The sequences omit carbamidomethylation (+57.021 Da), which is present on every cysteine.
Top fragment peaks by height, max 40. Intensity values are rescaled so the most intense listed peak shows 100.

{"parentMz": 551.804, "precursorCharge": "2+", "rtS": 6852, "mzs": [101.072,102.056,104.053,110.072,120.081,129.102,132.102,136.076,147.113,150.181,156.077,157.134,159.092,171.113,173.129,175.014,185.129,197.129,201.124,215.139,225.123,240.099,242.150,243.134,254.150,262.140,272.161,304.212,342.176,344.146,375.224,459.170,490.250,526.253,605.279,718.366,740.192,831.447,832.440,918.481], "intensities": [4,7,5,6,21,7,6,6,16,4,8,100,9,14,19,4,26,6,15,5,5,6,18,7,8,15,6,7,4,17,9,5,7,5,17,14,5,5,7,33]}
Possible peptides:
- AISLLDDLDK (confidence 99%)
PTMs: none
Molecular formula: C48H83N11O18
Cleavages seen: 8 of 9
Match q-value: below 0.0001
Protein match: Nucleolar protein 58 (NOP58, Q9Y2X3)
Position in protein: 165-174
Precursor neutral mass: 1101.593 Da
Order not shown by the fragments: A1-I2
Peak identities:
y1-H2O: 129.102
y1: 147.113
a2: 157.134
IS-CO internal: 173.129
b2: 185.129
IS internal: 201.124
b3-H2O: 254.150
y2: 262.140
b3: 272.161
LDD internal: 344.146
y3: 375.224
DDLD internal: 459.170
y4: 490.250
y5: 605.279
y6: 718.366
y7: 831.447
y8: 918.481

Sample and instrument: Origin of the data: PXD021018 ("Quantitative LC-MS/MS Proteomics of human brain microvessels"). In terms of species, the sample is from Homo sapiens. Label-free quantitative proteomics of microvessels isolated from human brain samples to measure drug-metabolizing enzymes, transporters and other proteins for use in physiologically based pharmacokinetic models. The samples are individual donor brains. Recorded for this sample: material: brain microvessels; extract: tryptic peptides (FASP). Enzyme used for proteolysis: trypsin. The fragmentation method was HCD, and the measurements were made on Q Exactive HF.